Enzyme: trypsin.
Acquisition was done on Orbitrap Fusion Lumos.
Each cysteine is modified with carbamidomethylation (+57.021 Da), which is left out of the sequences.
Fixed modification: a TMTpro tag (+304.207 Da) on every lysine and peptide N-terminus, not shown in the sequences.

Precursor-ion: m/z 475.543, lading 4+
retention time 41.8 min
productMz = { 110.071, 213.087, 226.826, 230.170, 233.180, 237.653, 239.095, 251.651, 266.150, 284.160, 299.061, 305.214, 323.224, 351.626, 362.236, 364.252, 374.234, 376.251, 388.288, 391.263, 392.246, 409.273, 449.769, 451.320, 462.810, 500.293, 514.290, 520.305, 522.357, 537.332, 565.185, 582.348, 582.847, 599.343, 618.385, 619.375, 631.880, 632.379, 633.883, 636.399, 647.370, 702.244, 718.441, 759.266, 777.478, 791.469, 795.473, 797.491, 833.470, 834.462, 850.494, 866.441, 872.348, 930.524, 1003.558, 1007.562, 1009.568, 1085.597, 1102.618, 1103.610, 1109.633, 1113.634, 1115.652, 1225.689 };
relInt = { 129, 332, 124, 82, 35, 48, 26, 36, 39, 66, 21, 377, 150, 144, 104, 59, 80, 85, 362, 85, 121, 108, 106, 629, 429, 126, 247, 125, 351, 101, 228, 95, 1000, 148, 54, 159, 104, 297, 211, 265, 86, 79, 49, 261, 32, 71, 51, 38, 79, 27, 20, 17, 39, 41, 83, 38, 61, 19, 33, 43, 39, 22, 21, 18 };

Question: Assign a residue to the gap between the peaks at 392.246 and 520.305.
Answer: Here the gap is 128.059, a match for glutamine (Q) with its residue mass of 128.059.

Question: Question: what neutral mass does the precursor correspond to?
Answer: The neutral mass is 1898.143 Da, from (m/z − 1.00728) × 4.

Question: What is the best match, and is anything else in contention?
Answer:
  SQKPDVNAK (99%)

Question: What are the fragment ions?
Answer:
305.214,intact tag
364.252,a1+
392.246,b1+
451.320,y1+
520.305,b2+
522.357,y2+
582.847,b5++
618.385,y3-H2O+
619.375,y3-NH3+
632.379,b6++
636.399,y3+
718.441,y4-NH3+
833.470,y5-NH3+
850.494,y5+
930.524,y6-NH3+

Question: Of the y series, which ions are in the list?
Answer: y1, y2, y3 and y5.

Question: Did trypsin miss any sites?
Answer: Missed cleavages: none.

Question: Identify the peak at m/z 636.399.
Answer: For m/z 636.399, the assignment is y3+: the last 3 residues (NAK), charge 1+.